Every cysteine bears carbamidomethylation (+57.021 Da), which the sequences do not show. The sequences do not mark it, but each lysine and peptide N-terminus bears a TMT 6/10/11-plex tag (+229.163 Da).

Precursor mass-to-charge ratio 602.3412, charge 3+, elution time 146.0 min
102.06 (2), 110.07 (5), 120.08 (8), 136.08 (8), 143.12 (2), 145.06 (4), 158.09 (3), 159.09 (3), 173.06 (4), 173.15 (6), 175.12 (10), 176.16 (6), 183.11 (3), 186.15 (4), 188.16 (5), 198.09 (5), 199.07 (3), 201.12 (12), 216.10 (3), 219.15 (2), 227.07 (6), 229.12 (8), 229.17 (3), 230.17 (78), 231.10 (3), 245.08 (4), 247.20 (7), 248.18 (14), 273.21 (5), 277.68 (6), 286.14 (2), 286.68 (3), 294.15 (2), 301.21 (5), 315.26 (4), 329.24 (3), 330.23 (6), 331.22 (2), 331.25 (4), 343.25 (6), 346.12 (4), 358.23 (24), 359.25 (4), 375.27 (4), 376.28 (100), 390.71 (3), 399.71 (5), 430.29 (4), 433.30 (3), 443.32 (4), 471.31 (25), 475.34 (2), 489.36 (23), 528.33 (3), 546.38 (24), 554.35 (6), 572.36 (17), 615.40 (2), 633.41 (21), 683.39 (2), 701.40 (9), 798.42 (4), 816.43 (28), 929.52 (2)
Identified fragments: y(1) = 376.28 | y(2) = 489.36 | y(3) = 546.38 | y(4) = 633.41 | b(1) = 358.23 | b(2) = 471.31 | b(3) = 572.36 | b(4) = 701.40 | b(5) = 816.43 | b(6) = 929.52 | y(1)-NH3 = 359.25 | y(4)-H2O = 615.40 | b(3)-H2O = 554.35 | b(4)-H2O = 683.39 | b(5)-H2O = 798.42 | a(1) = 330.23 | a(2) = 443.32 | internal SG = 145.06 | internal DG = 173.06 | internal GAS-H2O = 198.09 | internal DL-CO = 201.12 | internal GAS = 216.10 | internal ED-H2O = 227.07 | internal DL = 229.12 | internal TE = 231.10 | internal ED = 245.08 | internal LDG = 286.14 | internal TED = 346.12 | Imm-E = 102.06 | intact tag = 230.17
Proposed sequence: QLTEDLDGASGLK - 0.99
PTMs: only the fixed ones; Molecular formula: C72[13C]8H135N17[15N]2O27; Theoretical neutral mass: 1803.9984 Da; Precursor error: +1.9 ppm; Backbone bonds with an ion: 10 of 12; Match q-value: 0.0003; Source protein: dTDP-glucose 4,6-dehydratase (EHUX00137_LOCUS19325, R1FQ76); Location: 142-154; Taxon: Emiliania huxleyi; Precursor neutral mass: 1804.002 Da

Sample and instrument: Organism of origin: Emiliania huxleyi. Peptides were generated by digestion with trypsin. Spectra from Q Exactive HF, fragmentation method HCD.